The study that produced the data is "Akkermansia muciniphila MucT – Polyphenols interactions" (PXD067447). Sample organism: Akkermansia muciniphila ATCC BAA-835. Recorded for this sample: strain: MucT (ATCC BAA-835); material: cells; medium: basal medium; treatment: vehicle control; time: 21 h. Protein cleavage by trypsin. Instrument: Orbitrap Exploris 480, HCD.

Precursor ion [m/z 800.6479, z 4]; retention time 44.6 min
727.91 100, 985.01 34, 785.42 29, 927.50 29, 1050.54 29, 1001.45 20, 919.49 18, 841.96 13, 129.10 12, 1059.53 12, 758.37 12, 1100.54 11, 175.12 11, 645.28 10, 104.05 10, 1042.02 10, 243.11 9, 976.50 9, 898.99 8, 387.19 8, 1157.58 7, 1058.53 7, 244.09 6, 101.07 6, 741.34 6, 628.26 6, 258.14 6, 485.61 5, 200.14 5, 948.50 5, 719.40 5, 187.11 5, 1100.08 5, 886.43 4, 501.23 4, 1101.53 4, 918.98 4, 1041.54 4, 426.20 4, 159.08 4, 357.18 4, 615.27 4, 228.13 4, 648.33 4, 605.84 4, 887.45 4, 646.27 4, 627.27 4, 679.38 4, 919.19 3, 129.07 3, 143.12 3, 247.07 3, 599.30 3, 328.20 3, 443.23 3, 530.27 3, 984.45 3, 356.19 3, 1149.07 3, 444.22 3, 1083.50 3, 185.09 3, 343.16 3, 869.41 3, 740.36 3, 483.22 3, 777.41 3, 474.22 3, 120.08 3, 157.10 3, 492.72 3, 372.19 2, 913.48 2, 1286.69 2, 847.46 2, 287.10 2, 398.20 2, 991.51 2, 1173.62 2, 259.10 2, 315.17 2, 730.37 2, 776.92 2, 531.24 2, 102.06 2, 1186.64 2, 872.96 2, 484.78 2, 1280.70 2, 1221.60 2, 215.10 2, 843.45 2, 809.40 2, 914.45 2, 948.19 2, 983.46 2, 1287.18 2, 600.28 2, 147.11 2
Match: TGVESGNIQDVMDGNLDPFIEAMLRGHKR, probability 0.99
Modified residues: none
Elemental formula: C135H219N41O45S2
Theoretical neutral mass: 3198.5550 Da
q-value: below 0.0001
Protein: Peptide chain release factor 2 (prfB, B2UMD9)
Position in protein: 299-327
Species: Akkermansia muciniphila
Observed mass: 3198.562 Da
Order not fixed by the main ion series: T1-G2, I20-E21, A22-K28
Interpreted peaks: 101.07 -> immonium Q, 102.06 -> immonium E, 104.05 -> immonium M, 120.08 -> immonium F, 129.10 -> GV-CO internal, 157.10 -> GV internal, 159.08 -> b2, 175.12 -> y1, 187.11 -> DV-CO internal, 200.14 -> NI-CO internal, 215.10 -> DV internal, 228.13 -> NI internal, 247.07 -> MD internal, 258.14 -> b3, 259.10 -> SGN internal, 287.10 -> DGN internal, 343.16 -> QDV internal, 357.18 -> IQD internal, 372.19 -> SGNI internal, 387.19 -> b4, 474.22 -> b5, 484.78 -> y8²⁺, 485.61 -> y12³⁺, 531.24 -> b6, 605.84 -> y10²⁺, 627.27 -> b7-H2O, 628.26 -> b7-NH3, 645.28 -> b7, 679.38 -> y11²⁺, 719.40 -> y12-NH3²⁺, 727.91 -> y12²⁺, 730.37 -> a8, 740.36 -> b8-H2O, 741.34 -> b8-NH3, 758.37 -> b8, 776.92 -> y13-NH3²⁺, 785.42 -> y13²⁺, 841.96 -> y14²⁺, 869.41 -> b9-NH3, 886.43 -> b9, 898.99 -> y15²⁺, 918.98 -> y16-NH3²⁺, 927.50 -> y16²⁺, 976.50 -> y17-NH3²⁺, 985.01 -> y17²⁺, 1001.45 -> b10, 1041.54 -> y18-H2O²⁺, 1042.02 -> y18-NH3²⁺, 1050.54 -> y18²⁺, 1083.50 -> b11-NH3, 1100.08 -> y19²⁺, 1149.07 -> y20-NH3²⁺, 1157.58 -> y20²⁺, 1221.60 -> y21²⁺
Likely co-fragmented peptide: GANLSPSAQNDLEVAKIMALIPDKDWNGVK (4+, m/z 799.42): 129.07 -> b2, 147.11 -> y1, 243.11 -> b3, 356.19 -> b4, 443.23 -> b5, 1058.53 -> y9